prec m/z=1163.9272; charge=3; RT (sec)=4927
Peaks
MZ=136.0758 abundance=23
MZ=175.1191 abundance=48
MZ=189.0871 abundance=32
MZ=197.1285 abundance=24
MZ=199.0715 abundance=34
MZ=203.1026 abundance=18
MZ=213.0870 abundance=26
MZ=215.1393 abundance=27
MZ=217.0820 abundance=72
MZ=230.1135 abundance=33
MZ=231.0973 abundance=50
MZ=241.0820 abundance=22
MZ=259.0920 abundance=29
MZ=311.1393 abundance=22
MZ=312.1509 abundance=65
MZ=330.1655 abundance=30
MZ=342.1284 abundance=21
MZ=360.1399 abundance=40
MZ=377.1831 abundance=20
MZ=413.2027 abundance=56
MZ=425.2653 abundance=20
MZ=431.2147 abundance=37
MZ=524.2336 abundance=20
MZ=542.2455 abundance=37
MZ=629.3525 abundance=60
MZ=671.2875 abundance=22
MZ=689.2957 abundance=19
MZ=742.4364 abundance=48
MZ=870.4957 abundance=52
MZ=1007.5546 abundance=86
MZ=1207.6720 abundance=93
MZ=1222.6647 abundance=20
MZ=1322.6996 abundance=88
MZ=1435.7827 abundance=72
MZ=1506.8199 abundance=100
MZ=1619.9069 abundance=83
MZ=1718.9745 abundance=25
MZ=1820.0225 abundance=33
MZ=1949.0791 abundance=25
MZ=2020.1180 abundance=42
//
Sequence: DTLTEEETQFYIAETVLAIDSIHQLGFIHR, 99%
Modifications: none; Elemental formula: C157H241N39O51; Mass error: +3.8 ppm; Cleavages seen: 19 of 29; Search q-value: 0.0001; Protein match: Serine/threonine-protein kinase 38 (STK38, Q15208); Taxon: Homo sapiens; Observed mass: 3488.760 Da; Stretches of unproven order: D1-T2, E7-I12, S21-I22, G26-F27, I28-H29
Fragment annotation: 1506.8199 [y13], 1207.6720 [y10], 1322.6996 [y11], 1007.5546 [y8], 1619.9069 [y14], 217.0820 [b2], 1435.7827 [y12], 629.3525 [y5], 413.2027 [b4-H2O], 870.4957 [y7], 231.0973 [internal-TE], 175.1191 [y1], 742.4364 [y6], 2020.1180 [y18], 360.1399 [internal-TEE], 431.2147 [b4], 542.2455 [b5-H2O], 199.0715 [b2-H2O], 1820.0225 [y16], 230.1135 [internal-TQ], 189.0871 [a2], 330.1655 [b3], 259.0920 [internal-EE], 215.1393 [internal-TL], 213.0870 [internal-TE-H2O], 1718.9745 [y15], 1949.0791 [y17], 197.1285 [internal-TL-H2O], 136.0758 [immonium Y], 311.1393 [internal-FY], 671.2875 [b6-H2O], 241.0820 [internal-EE-H2O], 342.1284 [internal-TEE-H2O], 425.2653 [y3], 377.1831 [internal-TQF], 689.2957 [b6], 203.1026 [internal-TE-CO]

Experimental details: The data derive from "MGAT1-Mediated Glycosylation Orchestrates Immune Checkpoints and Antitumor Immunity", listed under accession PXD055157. Sample species: Homo sapiens. The study examines how the glycosyltransferase MGAT1 controls CD73 glycosylation, dimerization and membrane translocation, driving immune evasion in triple-negative breast cancer. For the proteomics, Flag-tagged MGAT1 and its binding partners were immunopurified from MDA-MB-468 cells, with wild-type cells as the control, and identified by LC-MS/MS. Sample conditions: strain: MDA-MB-468; material: cell lysate; extract: anti-Flag immunopurification, on-bead digest. Proteins were cut into peptides with trypsin. Fragmentation was carried out by HCD, with Q Exactive Plus as the instrument.